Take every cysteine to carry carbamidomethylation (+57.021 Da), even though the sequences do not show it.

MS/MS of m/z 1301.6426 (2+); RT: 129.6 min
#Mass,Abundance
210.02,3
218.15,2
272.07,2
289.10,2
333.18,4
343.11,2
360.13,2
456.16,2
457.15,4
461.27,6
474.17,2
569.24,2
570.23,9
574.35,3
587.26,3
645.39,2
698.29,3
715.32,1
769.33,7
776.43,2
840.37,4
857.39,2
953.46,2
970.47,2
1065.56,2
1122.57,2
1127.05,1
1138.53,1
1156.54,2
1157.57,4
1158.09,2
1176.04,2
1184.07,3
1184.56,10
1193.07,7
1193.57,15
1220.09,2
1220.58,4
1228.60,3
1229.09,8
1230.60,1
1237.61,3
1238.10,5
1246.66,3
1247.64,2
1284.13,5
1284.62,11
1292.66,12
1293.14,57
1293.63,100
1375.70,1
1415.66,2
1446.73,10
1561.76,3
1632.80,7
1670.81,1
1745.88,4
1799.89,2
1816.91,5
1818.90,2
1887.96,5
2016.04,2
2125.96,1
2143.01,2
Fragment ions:
y2 +AK 218.15
y3 +D 333.18
y4 +K 461.27
y5 +L 574.35
y6 +A 645.39
y7 +M 776.43
y11 1246.66
y12 +E 1375.70
y13 +A 1446.73
y14 +D 1561.76
y15 +A 1632.80
y16 +I 1745.88
y17 +A 1816.91
y18 +A 1887.96
y19 +Q 2016.04
y23^2+ 1237.61
b2 +QC 289.10
b3 +A 360.13
b4 +N 474.17
b5 +L 587.26
b6 +Q 715.32
b8 +AA 857.39
b9 +I 970.47
b11 +AD 1156.54
b22^2+ 1193.07
b23^2+ +A 1228.60
y17-NH3 1799.89
y23-NH3^2+ 1229.09
b2-NH3 272.07
b3-NH3 343.11
b4-H2O 456.16
b4-NH3 457.15
b5-H2O 569.24
b5-NH3 570.23
b6-NH3 698.29
b7-NH3 769.33
b8-NH3 840.37
b9-NH3 953.46
b11-H2O 1138.53
b21-NH3^2+ 1127.05
b22-H2O^2+ 1184.07
b22-NH3^2+ 1184.56
p-NH3^2+ 1293.14
b22^2+ isotope 1193.57
Interpretation: QCANLQAAIADAEQRGEMALKDAK
P(correct): 99%
Elemental formula: C106H180N34O38S2 | Calculated monoisotopic mass: 2601.2639 Da | Precursor error: +2.6 ppm | Explained intensity: 57% | Backbone bonds with an ion: 20 of 23 | Observed mass: 2601.271 Da | Residues whose order the peaks leave open: Q14-E17

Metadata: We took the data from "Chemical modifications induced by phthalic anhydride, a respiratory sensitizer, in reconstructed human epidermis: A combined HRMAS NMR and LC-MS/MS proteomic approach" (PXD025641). The specimen is from Homo sapiens. Experimental condition: material: reconstructed human epidermis. Peptides were produced with trypsin as the protease. The mass spectrometer used for acquisition was Q Exactive HF.